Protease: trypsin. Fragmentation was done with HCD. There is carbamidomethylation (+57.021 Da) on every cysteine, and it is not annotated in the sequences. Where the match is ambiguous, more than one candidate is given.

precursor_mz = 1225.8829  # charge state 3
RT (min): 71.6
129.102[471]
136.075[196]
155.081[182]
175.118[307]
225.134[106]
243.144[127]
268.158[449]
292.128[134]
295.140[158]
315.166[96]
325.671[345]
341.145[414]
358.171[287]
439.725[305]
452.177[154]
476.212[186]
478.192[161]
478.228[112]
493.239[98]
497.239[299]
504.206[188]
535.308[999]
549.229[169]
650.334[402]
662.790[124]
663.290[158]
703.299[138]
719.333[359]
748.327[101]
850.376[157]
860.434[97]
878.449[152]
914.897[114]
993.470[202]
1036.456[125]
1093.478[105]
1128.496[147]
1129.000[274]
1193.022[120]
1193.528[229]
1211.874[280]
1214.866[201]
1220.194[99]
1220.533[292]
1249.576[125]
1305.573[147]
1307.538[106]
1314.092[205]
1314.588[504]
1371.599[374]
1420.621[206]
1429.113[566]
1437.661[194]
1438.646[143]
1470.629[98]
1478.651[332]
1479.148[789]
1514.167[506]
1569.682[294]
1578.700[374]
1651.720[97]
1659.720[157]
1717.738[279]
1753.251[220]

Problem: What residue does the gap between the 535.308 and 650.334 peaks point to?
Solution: That is a gap of 115.026, so it matches aspartate (D) (residue mass 115.027).

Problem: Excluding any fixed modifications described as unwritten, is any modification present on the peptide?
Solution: Yes (carbamylation on the N-terminus).

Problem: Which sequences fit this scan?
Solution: (carb)-KADYQAVDDEIEANLEEFDISEDDIDDGFRR (99%)

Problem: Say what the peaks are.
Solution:
535.31	y4
1479.15	y25++ M+1
1429.11	y24++
1514.17	y26++
1314.59	y22++ M+1
268.16	y4++
341.15	b3-NH3
650.33	y5
1371.60	y23++
719.33	y12++
325.67	y5++
1478.65	y25++
175.12	y1
439.73	y7++
497.24	y8++
1569.68	y27-NH3++
1220.53	precursor-NH3+++ M+1
358.17	b3
1129.00	y19++ M+1
1193.53	y20++ M+1
1420.62	b12
1314.09	y22++
993.47	y8
136.08	imm. Y
1437.66	y12
504.21	b4-NH3
478.19	int(ADYQ)
663.29	y11++ M+1
850.38	y14++
1659.72	y28++
878.45	y7
1128.50	y19++
1305.57	y22-NH3++
703.30	b6-NH3
292.13	int(YQ)
243.14	b2
1249.58	y21++
662.79	y11++
1193.02	y20++
914.90	y15++
1307.54	y11-NH3
225.13	b2-H2O
748.33	y6-NH3
1220.19	precursor-NH3+++
860.43	y7-H2O